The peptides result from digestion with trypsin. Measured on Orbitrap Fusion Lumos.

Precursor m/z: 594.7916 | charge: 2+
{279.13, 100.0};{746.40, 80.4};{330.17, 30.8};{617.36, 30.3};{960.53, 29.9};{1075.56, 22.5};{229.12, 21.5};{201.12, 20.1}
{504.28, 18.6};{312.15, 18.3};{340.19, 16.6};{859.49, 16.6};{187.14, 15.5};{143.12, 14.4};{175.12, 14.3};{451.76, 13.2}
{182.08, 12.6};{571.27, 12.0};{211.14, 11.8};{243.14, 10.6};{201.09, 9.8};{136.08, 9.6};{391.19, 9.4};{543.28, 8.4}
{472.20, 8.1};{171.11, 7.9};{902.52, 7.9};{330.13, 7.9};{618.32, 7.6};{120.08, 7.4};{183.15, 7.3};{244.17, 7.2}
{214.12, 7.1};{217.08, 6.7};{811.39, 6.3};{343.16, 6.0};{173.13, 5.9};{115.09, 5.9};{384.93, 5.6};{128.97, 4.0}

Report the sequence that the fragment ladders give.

With a charge of 2+, the precursor at m/z 594.7916 amounts to 1187.569 Da as a neutral molecule.

Stepping through the y ions from the C-terminus, beginning from water plus a proton (19.018):
y1 182.08: +163.06 = Y
y2 279.13: +97.05 = P
y(n) 618.32: +339.19 = a gap, not read here
Remainder from the last y ion to MH+: 570.26 = a gap, not read here

b ladder, starting at 1.007 for a proton, read from the N-terminus:
b(n) 214.12: +213.11 = a gap, perhaps G + R, or N + V
b(n) 343.16: +129.04 = E
b(n) 472.20: +129.04 = E
b(n) 571.27: +99.07 = V

Together the steps give [213.11 Da]EEV[339.19 Da]PY, with each open stretch written as its mass.

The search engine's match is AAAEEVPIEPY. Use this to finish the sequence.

213.11 = AAA (calculated 213.111)
339.19 = PIE (calculated 339.179)
The whole peptide comes to 1187.571 Da, against 1187.569 measured.

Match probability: 0.99
Peak assignments: 182.08 [y(1)], 279.13 [y(2)], 618.32 [y(5)], 214.12 [b(3)], 343.16 [b(4)], 472.20 [b(5)], 571.27 [b(6)], 115.09 [a(2)], 543.28 [a(6)], 330.13 [internal AEE], 340.19 [internal PIE], 136.08 [imm. Y]